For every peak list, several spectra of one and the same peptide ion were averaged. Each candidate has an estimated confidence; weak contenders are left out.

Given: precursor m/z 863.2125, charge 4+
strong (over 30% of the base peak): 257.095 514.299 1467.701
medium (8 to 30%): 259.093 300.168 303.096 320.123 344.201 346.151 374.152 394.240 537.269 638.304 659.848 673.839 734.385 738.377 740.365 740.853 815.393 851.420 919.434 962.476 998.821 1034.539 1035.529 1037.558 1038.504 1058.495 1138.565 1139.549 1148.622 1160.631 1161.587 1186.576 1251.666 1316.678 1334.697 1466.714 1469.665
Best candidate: VMLLFTNPTDVERLVEGGVKITSVNVGGMAFR
ID confidence: uncertain
Labelled peaks:
344.201 → b_3
638.304 → y_6
851.420 → y_8
1138.565 → y_11
1139.549 → y_11 M+1
1251.666 → y_12

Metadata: The sample originates from Escherichia coli. MS/MS fragmentation: HCD.